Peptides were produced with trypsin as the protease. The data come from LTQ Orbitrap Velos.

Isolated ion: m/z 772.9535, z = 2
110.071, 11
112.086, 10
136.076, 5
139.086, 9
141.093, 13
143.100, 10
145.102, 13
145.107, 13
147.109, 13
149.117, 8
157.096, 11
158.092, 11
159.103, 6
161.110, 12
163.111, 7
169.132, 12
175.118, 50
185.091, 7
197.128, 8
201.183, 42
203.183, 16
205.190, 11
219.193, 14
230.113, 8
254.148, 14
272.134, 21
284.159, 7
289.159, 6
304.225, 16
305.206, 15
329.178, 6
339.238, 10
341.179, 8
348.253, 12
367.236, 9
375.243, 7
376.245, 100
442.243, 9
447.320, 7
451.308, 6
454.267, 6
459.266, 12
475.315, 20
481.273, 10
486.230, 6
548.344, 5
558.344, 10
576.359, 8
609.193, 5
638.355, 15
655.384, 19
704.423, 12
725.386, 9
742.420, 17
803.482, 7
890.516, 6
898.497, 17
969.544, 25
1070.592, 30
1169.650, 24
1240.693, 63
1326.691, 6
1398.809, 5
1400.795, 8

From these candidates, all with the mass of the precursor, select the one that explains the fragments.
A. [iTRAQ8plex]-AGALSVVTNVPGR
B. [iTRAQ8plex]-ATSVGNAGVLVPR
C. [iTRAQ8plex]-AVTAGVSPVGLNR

(C)

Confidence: secure, 99%
Fragment annotation: 175.12 (y1); 289.16 (y2); 459.27 (y4); 558.34 (y5); 655.38 (y6); 742.42 (y7); 898.50 (y9); 969.54 (y10); 1070.59 (y11); 1169.65 (y12); 376.25 (b1); 475.32 (b2); 576.36 (b3); 704.42 (b5); 803.48 (b6); 890.52 (b7); 158.09 (y1-NH3); 272.13 (y2-NH3); 442.24 (y4-NH3); 638.36 (y6-NH3); 725.39 (y7-NH3); 348.25 (a1); 447.32 (a2); 157.10 (internal-GV); 169.13 (internal-PV-CO); 185.09 (internal-SP); 197.13 (internal-PV); 230.11 (internal-TAG); 254.15 (internal-PVG); 284.16 (internal-VSP); 329.18 (internal-VTAG); 341.18 (internal-GVSP); 481.27 (internal-PVGLN); 112.09 (immonium R-NH3)